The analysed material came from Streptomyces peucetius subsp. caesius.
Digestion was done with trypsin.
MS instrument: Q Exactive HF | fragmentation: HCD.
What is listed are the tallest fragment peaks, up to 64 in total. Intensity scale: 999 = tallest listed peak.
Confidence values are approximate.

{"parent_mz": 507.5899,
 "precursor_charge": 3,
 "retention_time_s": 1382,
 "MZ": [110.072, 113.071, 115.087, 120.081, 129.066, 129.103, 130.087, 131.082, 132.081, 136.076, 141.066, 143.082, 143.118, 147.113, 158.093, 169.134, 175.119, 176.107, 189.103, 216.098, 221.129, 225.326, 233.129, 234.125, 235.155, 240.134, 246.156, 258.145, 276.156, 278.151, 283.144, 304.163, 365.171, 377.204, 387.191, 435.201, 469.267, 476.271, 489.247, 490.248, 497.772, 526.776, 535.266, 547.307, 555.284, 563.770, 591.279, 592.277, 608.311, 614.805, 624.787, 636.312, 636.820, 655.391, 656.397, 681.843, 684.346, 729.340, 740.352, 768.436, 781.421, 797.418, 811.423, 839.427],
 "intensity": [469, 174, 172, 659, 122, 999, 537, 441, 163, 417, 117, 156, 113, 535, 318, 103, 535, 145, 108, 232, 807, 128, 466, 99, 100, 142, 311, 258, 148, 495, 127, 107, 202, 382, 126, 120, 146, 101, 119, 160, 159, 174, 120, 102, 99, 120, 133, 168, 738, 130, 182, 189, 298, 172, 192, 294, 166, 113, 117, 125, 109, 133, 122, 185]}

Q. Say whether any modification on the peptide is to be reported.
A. Yes: carbamidomethylation on the N-terminus.

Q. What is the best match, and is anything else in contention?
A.
1) (cam)-TFYDRPHAVTEK, 0.85

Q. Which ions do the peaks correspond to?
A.
ion	m/z
y1	147.11
y2	276.16
y3	377.20
y3++	189.10
y4	476.27
y5	547.31
y7	781.42
y8++	469.27
y9++	526.78
y10++	608.31
y11++	681.84
y1-H2O	129.10
y1-NH3	130.09
y2-H2O	258.15
b9-H2O++	563.77
a1	131.08
a2	278.15
internal YDR	435.20
immonium H	110.07
immonium F	120.08
immonium Y	136.08

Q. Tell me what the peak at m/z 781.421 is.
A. Ion y7 is the peak at m/z 781.421: the last 7 residues (PHAVTEK), charge 1+.

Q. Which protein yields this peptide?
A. YbjN domain-containing protein (OGH68_19580, A0ABY6I9Q7), residues 79 to 90.

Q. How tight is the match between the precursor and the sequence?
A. Computed m/z 507.5879, giving +3.9 ppm error.

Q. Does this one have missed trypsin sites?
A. No missed sites.